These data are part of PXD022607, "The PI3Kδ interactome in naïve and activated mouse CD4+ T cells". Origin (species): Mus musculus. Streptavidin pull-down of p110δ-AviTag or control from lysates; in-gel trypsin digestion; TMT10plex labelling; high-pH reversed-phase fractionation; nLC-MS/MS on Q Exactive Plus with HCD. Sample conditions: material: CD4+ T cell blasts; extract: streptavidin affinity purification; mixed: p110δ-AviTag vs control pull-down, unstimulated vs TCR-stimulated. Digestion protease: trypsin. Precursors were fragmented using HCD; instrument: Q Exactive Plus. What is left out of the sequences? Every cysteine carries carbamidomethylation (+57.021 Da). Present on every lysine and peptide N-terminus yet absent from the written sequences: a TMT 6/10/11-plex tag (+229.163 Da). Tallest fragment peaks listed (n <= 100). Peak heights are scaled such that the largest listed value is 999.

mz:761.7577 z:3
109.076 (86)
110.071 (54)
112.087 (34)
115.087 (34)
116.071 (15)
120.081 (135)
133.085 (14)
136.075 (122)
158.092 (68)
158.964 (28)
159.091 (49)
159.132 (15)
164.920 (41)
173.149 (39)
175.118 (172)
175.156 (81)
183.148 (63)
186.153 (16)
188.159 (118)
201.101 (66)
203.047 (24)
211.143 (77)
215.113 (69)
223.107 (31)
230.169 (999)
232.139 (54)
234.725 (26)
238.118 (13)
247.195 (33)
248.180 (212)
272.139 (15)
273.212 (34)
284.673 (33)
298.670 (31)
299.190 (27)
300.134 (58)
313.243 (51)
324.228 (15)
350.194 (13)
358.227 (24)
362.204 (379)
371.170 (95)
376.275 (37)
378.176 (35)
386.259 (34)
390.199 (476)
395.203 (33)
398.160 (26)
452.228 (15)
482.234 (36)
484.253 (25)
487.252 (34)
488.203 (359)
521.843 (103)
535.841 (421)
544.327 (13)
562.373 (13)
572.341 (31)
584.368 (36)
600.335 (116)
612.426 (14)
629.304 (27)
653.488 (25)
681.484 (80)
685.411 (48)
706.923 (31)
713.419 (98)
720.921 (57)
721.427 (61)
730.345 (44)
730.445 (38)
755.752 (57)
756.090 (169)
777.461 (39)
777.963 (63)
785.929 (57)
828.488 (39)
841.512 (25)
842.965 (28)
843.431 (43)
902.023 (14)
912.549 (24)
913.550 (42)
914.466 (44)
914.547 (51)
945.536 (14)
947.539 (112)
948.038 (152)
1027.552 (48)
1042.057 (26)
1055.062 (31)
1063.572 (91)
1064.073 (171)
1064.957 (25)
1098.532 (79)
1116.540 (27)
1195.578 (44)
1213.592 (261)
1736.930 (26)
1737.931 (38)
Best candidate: CPLLKPW(ox)ALTFSYGR
Probability: 0.90
Alternative assignments: nothing close
Elemental formula: C102[13C]8H169N23[15N]2O25S; Precursor error: -6.1 ppm; Backbone bonds with an ion: 14 of 14; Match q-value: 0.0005; Precursor neutral mass: 2282.251 Da; Residues whose order the peaks leave open: none
Ions assigned: 175.118 y1, 232.139 y2, 395.203 y3, 482.234 y4, 629.304 y5, 730.345 y6, 843.431 y7, 914.466 y8, 1116.540 y9, 1213.592 y10, 785.929 y11++, 947.539 y14++, 390.199 b1, 487.252 b2, 600.335 b3, 713.419 b4, 535.841 b5++, 584.368 b6++, 720.921 b8++, 777.461 b9++, 158.092 y1-NH3, 215.113 y2-NH3, 378.176 y3-NH3, 1098.532 y9-H2O, 1195.578 y10-H2O, 362.204 a1, 572.341 a3, 755.752 precursor-H2O+++, 756.090 precursor-NH3+++, 183.148 PL-CO internal, 211.143 PL internal, 272.139 PW(ox)-CO internal, 300.134 PW(ox) internal, 324.228 PLL internal, 371.170 PW(ox)A internal, 484.253 PW(ox)AL internal, 681.484 PLLK internal, 112.087 R-NH3 immonium, 120.081 F immonium, 136.075 Y immonium, 159.091 W immonium, 230.169 intact tag, 721.427 b8++ 13C, 777.963 b9++ 13C, 948.038 y14++ 13C